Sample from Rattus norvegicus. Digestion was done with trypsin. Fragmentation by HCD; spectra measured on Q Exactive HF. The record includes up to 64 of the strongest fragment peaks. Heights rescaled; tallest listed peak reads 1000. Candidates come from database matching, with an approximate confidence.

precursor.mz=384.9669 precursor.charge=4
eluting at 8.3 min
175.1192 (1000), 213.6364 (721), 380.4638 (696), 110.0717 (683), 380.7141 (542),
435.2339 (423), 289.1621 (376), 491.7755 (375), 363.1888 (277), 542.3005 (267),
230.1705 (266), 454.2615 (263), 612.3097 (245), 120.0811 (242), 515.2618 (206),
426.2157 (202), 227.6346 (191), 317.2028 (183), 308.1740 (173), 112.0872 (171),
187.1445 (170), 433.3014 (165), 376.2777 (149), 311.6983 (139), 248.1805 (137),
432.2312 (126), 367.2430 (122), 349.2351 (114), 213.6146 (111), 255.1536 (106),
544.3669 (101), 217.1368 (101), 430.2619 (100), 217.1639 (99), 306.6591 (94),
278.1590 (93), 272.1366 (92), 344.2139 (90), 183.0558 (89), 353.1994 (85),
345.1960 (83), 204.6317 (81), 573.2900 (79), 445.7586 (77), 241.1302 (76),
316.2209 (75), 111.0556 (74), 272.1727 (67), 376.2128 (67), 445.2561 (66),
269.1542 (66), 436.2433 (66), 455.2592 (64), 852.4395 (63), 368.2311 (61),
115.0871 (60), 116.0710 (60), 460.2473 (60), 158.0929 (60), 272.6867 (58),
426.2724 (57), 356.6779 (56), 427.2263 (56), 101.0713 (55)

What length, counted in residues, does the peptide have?
Number of residues: 11.

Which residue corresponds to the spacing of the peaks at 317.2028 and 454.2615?
The gap amounts to 137.0587; the matching residue is histidine (H) at residue mass 137.0589.

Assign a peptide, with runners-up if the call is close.
[+229.1629]-SHTITRPPENR
Estimated probability: 0.99
Alternatives: -

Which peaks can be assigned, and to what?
{"110.0717": "H immonium", "112.0872": "R-NH3 immonium", "158.0929": "y(1)-NH3", "175.1192": "y(1)", "227.6346": "b(2)²⁺", "230.1705": "whole tag", "269.1542": "b(3)-H2O²⁺", "272.1366": "y(2)-NH3", "278.1590": "b(3)²⁺", "289.1621": "y(2)", "306.6591": "y(5)²⁺", "317.2028": "b(1)", "380.4638": "parent-H2O⁴⁺", "380.7141": "parent-NH3⁴⁺", "435.2339": "y(7)²⁺", "454.2615": "b(2)", "491.7755": "y(8)²⁺", "515.2618": "y(4)", "542.3005": "y(9)²⁺", "612.3097": "y(5)", "852.4395": "y(7)-NH3"}